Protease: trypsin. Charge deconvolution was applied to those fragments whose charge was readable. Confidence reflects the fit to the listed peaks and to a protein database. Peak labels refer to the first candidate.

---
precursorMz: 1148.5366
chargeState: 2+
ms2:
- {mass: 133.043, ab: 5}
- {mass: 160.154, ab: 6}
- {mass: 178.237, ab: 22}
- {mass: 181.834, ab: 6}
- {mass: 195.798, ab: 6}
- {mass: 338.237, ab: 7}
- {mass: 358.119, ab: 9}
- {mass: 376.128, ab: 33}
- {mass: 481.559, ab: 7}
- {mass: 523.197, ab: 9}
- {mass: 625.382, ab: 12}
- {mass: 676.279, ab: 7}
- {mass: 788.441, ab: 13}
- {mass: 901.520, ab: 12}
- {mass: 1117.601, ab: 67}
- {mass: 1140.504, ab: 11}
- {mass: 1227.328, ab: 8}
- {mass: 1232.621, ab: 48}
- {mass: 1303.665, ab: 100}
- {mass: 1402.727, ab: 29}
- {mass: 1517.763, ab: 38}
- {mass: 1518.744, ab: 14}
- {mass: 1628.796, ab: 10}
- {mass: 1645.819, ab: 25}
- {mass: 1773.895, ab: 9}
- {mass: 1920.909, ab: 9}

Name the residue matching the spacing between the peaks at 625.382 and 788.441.
The spacing of 163.059 matches tyrosine (Y), whose residue mass is 163.063.

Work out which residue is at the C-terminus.
That is arginine (R).

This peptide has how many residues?
The peptide is 19 residues long.

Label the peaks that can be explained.
- 133.043: a1+
- 358.119: b3-H2O+
- 376.128: b3+
- 523.197: b4+
- 625.382: y5+
- 788.441: y6+
- 901.520: y7+
- 1117.601: y9+
- 1232.621: y10+
- 1303.665: y11+
- 1402.727: y12+
- 1517.763: y13+
- 1628.796: y14-NH3+
- 1645.819: y14+
- 1773.895: y15+

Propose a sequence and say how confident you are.
C[+57.0215]TNFQQDVADSEIYSHLLR (99%)

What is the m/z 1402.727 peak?
You are looking at y12+ at m/z 1402.727, which corresponds to the last 12 residues (VADSEIYSHLLR), charge 1+.

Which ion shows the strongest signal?
m/z 1303.665 is labelled y11+, which refers to the last 11 residues (ADSEIYSHLLR), charge 1+.

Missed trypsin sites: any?
Zero missed sites.

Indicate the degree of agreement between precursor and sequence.
Calculated m/z 1148.5368 implies an error of -0.2 ppm.